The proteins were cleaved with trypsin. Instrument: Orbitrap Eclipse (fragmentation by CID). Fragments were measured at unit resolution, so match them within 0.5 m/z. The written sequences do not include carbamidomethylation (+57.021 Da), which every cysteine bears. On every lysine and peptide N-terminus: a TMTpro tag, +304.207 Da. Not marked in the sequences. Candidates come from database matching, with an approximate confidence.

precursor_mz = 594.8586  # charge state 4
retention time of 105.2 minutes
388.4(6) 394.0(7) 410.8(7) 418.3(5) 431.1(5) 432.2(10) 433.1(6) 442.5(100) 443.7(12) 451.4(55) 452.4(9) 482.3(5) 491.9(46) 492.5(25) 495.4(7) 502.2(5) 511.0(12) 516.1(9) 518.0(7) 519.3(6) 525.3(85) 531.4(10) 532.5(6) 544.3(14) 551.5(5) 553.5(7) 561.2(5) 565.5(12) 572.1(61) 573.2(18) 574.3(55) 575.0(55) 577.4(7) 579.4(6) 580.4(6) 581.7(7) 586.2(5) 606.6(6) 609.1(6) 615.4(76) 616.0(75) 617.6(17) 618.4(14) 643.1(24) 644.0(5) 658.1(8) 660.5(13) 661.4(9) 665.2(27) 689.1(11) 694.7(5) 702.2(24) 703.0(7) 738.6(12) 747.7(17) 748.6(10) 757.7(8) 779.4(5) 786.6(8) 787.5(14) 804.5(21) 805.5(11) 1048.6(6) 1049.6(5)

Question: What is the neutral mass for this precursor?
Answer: The m/z less the proton mass (1.00728), all multiplied by 4, is 2375.405 Da.

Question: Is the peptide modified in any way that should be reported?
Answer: No, nothing to report.

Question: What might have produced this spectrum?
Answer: ILESGPFVSCVKK [0.99]

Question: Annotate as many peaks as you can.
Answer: 442.5 (b6-18^2 or y2^2), 525.3 (b7^2 or y8^3), 615.4 (y5^2), 572.1 (y4^2), 574.3 (b8^2), 451.4 (y1), 491.9 (y3^2), 665.2 (y6^2), 804.5 (b5), 747.7 (b11^2 or b4), 544.3 (y9^3), 660.5 (b3), 738.6 (y7^2 or b11-18^2), 565.5 (b8-18^2), 805.5 (b5 iso1), 689.1 (b10-18^2), 531.4 (b2), 516.1 (b7-18^2), 452.4 (y1 iso1), 786.6 (b5-18), 1048.6 (b7), 418.3 (b1), 1049.6 (b7 iso1)

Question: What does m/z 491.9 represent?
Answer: m/z 491.9 is assigned as y3^2, that is, the last 3 residues (VKK), charge 2+.

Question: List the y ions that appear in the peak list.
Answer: y1, y3, y4, y5, y6 and y9.

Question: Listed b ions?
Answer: b1, b2, b3, b5, b7 and b8.